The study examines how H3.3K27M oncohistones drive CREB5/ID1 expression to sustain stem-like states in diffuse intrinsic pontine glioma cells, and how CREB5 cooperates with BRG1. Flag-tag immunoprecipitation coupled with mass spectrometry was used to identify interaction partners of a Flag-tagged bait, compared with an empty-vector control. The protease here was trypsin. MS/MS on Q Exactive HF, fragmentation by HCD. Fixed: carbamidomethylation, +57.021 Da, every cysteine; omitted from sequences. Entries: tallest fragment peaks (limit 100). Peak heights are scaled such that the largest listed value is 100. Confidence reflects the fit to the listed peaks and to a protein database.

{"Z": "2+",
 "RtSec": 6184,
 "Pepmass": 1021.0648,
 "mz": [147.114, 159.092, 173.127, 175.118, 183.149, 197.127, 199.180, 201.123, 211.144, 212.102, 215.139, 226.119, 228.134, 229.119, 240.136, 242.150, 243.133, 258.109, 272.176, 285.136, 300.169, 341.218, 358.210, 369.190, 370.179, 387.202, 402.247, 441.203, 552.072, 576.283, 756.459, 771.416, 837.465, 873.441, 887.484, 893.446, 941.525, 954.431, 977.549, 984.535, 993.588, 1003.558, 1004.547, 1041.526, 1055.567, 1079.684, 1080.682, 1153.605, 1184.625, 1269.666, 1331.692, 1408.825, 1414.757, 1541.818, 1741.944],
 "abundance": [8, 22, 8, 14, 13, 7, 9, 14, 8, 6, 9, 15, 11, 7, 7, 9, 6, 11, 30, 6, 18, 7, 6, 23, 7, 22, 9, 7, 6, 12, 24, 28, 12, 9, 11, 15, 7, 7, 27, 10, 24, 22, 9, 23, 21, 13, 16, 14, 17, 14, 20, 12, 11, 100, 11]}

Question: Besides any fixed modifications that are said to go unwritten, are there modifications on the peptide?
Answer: No, none.

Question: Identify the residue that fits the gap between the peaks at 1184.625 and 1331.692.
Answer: Taking the difference yields 147.067, in agreement with phenylalanine (F), residue mass 147.068.

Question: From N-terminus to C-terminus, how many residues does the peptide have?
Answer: The peptide has 17 residues.

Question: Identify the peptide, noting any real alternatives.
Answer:
  WLSLPLFEAFAQHVLNR, 99%

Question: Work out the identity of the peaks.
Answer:
imm(W) 159.092
int. LS-CO 173.127
y1 175.118
int. LP-CO 183.149
int. LS 201.123
int. LP 211.144
int. LN 228.134
a2 272.176
b2 300.169
int. PLF 358.210
b3-H2O 369.190
b3 387.202
y3 402.247
y13(2+) 771.416
y7 837.465
y8 984.535
y9 1055.567
y10 1184.625
y11 1331.692
y13 1541.818
y15 1741.944

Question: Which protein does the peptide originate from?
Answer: FAST kinase domain-containing protein 4 (TBRG4, Q969Z0), residues 344 to 360.

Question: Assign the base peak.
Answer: m/z 1541.818, ion y13, the last 13 residues (PLFEAFAQHVLNR), charge 1+.

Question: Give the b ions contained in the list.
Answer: b2 and b3.

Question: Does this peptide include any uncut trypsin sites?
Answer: Count: 0.